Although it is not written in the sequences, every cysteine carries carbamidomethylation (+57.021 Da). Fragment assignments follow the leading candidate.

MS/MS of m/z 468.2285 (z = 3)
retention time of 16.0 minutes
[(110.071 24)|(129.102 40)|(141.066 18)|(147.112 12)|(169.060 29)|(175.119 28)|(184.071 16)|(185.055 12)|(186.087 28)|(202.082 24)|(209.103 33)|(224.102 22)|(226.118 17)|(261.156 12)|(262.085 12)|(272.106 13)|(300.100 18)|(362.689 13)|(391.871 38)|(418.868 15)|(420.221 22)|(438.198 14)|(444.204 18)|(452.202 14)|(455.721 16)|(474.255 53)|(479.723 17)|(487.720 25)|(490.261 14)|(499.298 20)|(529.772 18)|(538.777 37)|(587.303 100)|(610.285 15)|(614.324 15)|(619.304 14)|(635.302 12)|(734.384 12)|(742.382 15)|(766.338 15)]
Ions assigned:
175.119 y1+ +R
734.384 y6+
474.255 y8++ +GR
538.777 y9++ +E
587.303 y10++ +P
391.871 y10+++
529.772 y9-H2O++
202.082 a2+
Ranking:
- NDPEGRPTVFDR (prob. 99%)
Modifications: none; Molecular formula: C59H91N19O21; Monoisotopic mass: 1401.6637 Da; Precursor error: -0.0 ppm; Intensity explained: 35%; Source protein: Ribosomal large subunit pseudouridine synthase B (rluB, Q8X4Q8); Precursor neutral mass: 1401.664 Da; Stretches of unproven order: N1-D2, G5-R6, P7-D11

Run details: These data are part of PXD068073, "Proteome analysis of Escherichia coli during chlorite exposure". Origin (species): Escherichia coli. The proteins were cleaved with trypsin. Mass spectrometer: Orbitrap Astral.